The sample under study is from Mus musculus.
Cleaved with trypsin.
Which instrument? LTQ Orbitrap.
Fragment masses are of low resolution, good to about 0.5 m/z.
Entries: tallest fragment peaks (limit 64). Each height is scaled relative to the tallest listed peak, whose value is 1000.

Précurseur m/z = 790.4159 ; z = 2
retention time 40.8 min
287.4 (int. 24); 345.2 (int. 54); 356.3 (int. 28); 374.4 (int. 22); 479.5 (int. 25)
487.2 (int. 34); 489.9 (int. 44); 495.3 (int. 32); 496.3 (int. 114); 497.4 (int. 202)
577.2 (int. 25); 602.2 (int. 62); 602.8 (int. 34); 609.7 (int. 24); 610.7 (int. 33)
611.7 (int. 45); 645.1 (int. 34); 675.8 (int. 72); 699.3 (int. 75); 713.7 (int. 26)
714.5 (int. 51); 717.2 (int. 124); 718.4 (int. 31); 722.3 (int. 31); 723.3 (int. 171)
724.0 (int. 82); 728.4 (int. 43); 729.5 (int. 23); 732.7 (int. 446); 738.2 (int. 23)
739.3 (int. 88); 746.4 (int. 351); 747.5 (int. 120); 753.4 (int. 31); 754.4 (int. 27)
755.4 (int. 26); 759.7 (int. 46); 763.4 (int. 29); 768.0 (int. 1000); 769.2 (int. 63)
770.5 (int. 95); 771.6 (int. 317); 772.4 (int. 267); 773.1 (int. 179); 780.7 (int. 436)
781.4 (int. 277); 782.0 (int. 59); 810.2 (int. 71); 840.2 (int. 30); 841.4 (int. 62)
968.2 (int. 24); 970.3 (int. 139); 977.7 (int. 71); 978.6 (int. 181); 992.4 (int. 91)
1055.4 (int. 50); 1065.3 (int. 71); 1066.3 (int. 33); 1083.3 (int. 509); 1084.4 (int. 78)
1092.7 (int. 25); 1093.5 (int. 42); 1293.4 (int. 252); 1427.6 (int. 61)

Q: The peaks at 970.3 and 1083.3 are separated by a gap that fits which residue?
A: The interval measures 113.0 and matches leucine or isoleucine (L/I), residue mass 113.1.

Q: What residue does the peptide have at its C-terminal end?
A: Lysine, K.

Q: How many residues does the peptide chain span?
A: Peptide length = 13 residues.

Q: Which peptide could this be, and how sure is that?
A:
1) DLEEDHAC[+57.0215]IPIK[+6.0201]K[+6.0201] (very high, 99%)

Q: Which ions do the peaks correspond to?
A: 1083.3 b9+ | 732.7 y12++ | 781.4 precursor-H2O++ | 1293.4 b11+ | 497.4 y4+ | 978.6 y8+ | 970.3 b8+ | 770.5 y6+ | 739.3 b6+ | 724.0 y12-H2O++ | 1084.4 b9+ M+1 | 1065.3 b9-H2O+ | 810.2 b7+ | 602.2 b5+ | 841.4 y7+ | 1427.6 b12+ | 1055.4 a9+ | 489.9 y8++ | 1093.5 y9+ | 487.2 b4+ | 1066.3 b9-H2O+ M+1 | 753.4 y6-NH3+

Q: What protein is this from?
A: Elongation factor 2 (Eef2, P58252), residues 560 to 572.

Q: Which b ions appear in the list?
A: b4, b5, b6, b7, b8, b9, b11 and b12.

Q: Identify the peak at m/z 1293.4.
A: m/z 1293.4, ion b11+, the first 11 residues (DLEEDHACIPI), charge 1+.

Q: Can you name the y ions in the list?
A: y4, y6, y7, y8, y9 and y12.